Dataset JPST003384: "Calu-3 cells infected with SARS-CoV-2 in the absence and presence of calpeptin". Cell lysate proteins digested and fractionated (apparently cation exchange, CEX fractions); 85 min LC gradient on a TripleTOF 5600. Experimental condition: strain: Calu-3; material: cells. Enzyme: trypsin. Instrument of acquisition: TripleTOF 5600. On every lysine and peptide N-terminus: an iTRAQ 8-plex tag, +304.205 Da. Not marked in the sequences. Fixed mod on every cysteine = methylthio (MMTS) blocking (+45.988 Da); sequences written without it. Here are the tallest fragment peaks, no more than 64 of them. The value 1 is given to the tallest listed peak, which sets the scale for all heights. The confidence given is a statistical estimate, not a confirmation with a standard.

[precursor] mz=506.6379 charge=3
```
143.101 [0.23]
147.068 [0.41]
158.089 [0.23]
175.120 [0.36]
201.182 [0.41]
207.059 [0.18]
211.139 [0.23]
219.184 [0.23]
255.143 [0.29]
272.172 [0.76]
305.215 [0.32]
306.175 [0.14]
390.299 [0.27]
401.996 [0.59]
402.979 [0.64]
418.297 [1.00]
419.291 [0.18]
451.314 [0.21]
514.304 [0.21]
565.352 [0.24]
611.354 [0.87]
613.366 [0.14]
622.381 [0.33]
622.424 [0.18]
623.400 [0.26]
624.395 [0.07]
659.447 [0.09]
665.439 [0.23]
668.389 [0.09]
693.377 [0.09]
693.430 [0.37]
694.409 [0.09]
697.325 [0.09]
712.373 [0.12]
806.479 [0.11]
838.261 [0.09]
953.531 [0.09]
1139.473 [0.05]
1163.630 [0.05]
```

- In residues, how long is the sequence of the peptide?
  11 amino acid residues.

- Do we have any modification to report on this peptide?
  No modification to report.

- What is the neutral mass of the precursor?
  Result 1516.892 Da; calc: (m/z − 1.00728) × 3.

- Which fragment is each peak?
  175.120: y1, 255.143: y2-17, 272.172: y2, 305.215: intact tag, 306.175: y5^2, 390.299: a1, 418.297: b1, 514.304: y4, 611.354: y5, 622.381: b3, 693.430: b4, 953.531: y9

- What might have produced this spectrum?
    LFGALTPLEPR (prob. 99%)

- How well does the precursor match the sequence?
  With a calculated m/z of 506.6379, the error comes to -0.1 ppm.

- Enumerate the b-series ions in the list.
  b1, b3 and b4.

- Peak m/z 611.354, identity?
  The identity of the m/z 611.354 peak is y5: the last 5 residues (PLEPR), charge 1+.

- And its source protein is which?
  AP-3 complex subunit delta-1 (AP3D1, O14617), residues 244 to 254.